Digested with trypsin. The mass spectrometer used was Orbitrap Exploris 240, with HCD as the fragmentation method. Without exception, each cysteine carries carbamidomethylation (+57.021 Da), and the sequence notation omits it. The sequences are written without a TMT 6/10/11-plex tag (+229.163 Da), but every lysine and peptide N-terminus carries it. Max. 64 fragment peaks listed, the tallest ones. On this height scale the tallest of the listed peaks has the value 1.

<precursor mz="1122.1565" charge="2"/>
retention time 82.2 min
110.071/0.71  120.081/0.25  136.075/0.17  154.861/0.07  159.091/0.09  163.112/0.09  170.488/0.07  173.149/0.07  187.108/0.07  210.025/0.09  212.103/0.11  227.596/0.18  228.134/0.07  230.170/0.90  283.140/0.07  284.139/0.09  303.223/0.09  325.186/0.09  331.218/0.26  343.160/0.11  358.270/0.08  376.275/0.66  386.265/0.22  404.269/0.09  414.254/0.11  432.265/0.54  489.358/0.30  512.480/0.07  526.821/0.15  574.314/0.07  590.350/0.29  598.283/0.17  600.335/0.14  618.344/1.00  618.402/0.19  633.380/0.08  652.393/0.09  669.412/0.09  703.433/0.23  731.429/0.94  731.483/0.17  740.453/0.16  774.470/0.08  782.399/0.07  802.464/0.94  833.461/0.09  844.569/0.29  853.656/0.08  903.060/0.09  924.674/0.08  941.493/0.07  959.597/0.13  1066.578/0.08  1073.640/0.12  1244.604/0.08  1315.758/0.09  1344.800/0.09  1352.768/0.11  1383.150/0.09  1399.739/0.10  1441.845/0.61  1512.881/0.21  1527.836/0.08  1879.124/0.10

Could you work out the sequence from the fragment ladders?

With a charge of 2+, the precursor at m/z 1122.1565 amounts to 2242.298 Da as a neutral molecule.

y series read C-terminus first; origin at water plus a proton (19.018):
y1 376.275: +357.257 = K(+229.16)
y2 489.358: +113.083 = L/I
y3 618.402: +129.044 = E
y4 731.483: +113.081 = L/I
y5 844.569: +113.086 = L/I
y6 959.597: +115.028 = D
y7 1073.640: +114.043 = N
y(n) 1344.800: +271.160 = an unread stretch
y(n) 1441.845: +97.045 = P
y(n) 1512.881: +71.036 = A
Whole peptide (MH+) minus the last y ion: 730.42 = an unread stretch

Here is the b series, read from the N-terminus and starting from a proton (1.007):
b1 331.218: +330.211 = T with the terminal +229.16
b2 432.265: +101.047 = T
b3 618.344: +186.079 = W
b4 731.429: +113.085 = L/I
b5 802.464: +71.035 = A
b(n) 1399.739: +597.275 = an unread stretch

Together the steps give TTWLAP{271.160}NDLLELK, with each open stretch written as its mass. Each L may be isoleucine.

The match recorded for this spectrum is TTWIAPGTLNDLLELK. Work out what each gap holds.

- GTL: calculated 271.153, observed 271.160
Total: 2242.298 Da calculated, 2242.298 Da from the precursor.

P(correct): 99%
Marked peaks: {"159.091": "imm W", "228.134": "int. LN", "230.170": "intact tag", "303.223": "a1", "331.218": "b1", "343.160": "int. LND", "376.275": "y1", "404.269": "a2", "414.254": "b2-18", "432.265": "b2", "489.358": "y2", "590.350": "a3", "598.283": "int. PGTLND", "600.335": "b3-18", "618.344": "b3", "618.402": "y3", "703.433": "a4", "731.429": "b4", "731.483": "y4", "774.470": "a5", "802.464": "b5", "844.569": "y5", "959.597": "y6", "1073.640": "y7", "1344.800": "y10", "1399.739": "b11", "1441.845": "y11", "1512.881": "y12"}